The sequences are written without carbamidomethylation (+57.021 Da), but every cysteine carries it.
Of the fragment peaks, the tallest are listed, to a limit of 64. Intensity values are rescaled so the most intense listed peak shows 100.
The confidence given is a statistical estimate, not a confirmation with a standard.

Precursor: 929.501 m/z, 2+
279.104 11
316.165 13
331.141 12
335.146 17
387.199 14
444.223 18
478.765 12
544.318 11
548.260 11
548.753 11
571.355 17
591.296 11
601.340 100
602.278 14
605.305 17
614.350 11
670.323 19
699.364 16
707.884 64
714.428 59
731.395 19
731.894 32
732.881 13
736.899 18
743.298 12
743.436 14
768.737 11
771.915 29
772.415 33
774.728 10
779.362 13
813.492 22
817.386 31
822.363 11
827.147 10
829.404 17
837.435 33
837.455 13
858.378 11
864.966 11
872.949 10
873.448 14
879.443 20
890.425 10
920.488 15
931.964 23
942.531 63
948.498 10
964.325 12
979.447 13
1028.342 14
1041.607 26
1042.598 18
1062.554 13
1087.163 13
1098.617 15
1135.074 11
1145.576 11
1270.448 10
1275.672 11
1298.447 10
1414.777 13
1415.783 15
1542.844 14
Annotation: y7 (601.34), y14 2+ (707.88), y10 (942.53), y8 (714.43), y17 2+ (837.44), y16 2+ iso1 (772.42), b8 (817.39), y16 2+ (771.92), y11 (1041.61), y9 (813.49), b7 (670.32), b5 (444.22), y14-NH3 2+ (699.36), y14 iso1 (1415.78), parent-H2O 2+ (920.49), b4 (387.20), int. PEFVE (602.28), y16 (1542.84), y18 2+ iso1 (873.45), y14 (1414.78), b3 (316.17), int. AMAG (331.14), y6 (544.32), y18 2+ (872.95)
Proposed peptide: LAMAGPEFVEVIGGLGAAR (0.99)
PTMs: none
Chemical formula: C83H136N22O24S
Backbone bonds with an ion: 12 of 18
Protein's organism: Homo sapiens
Precursor neutral mass: 1856.987 Da
Stretches of unproven order: P6-E7, G14-R19

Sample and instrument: The biological material was derived from Homo sapiens. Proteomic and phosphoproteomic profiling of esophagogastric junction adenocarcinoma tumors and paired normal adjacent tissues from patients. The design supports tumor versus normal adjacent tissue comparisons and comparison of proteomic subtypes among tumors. The sample: material: esophagogastric junction tissue. Protease for the digest: trypsin. Instrument used: autoflex.